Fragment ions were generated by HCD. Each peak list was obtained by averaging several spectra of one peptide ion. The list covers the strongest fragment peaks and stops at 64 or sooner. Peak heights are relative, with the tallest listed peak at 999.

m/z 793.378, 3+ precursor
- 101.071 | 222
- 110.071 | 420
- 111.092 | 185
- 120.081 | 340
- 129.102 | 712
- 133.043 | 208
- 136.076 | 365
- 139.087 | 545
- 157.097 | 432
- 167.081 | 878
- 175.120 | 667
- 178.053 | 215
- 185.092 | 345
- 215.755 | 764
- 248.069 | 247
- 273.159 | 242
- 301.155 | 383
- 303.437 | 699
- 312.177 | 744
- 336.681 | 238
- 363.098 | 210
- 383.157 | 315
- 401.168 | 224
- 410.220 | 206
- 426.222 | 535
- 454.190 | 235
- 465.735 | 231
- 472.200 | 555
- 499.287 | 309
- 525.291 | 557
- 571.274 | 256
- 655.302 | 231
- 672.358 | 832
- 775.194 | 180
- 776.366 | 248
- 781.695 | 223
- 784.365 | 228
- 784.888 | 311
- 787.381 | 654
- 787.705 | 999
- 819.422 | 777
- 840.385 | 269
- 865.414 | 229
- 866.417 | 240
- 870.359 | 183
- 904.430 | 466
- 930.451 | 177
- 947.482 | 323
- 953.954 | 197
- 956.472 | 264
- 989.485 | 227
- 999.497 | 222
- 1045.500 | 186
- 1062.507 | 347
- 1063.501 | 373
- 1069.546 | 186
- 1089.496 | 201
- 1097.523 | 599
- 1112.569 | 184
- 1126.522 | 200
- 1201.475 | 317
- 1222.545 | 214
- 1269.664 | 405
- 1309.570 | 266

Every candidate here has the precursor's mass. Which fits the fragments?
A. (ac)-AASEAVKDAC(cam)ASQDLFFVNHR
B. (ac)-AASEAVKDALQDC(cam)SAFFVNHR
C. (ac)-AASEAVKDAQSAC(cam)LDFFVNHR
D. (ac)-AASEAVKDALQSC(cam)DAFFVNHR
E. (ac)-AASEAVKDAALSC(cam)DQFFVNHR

Candidate E: (ac)-AASEAVKDAALSC(cam)DQFFVNHR.

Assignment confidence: 0.99
Peak annotations: Q immonium at 101.071, H immonium at 110.071, F immonium at 120.081, C(cam) immonium at 133.043, a2 at 157.097, b2-H2O at 167.081, y1 at 175.120, b2 at 185.092, int SC(cam) at 248.069, y2 at 312.177, y5^2 at 336.681, int SC(cam)D at 363.098, b4-H2O at 383.157, b4 at 401.168, y6^2 at 410.220, y3 at 426.222, b5-H2O at 454.190, y7-NH3^2 at 465.735, b5 at 472.200, y4 at 525.291, b6 at 571.274, y10^2 at 655.302, y5 at 672.358, precursor-H2O^3 at 787.381, precursor-NH3^3 at 787.705, y6 at 819.422, y14^2 at 840.385, y15^2 at 904.430, y7-NH3 at 930.451, y7 at 947.482, y16^2 at 953.954, b10 at 956.472, y17^2 at 989.485, y8-NH3 at 1045.500, y8 at 1062.507, y8 13C at 1063.501, b11 at 1069.546, y19^2 at 1097.523, y9 at 1222.545, y10 at 1309.570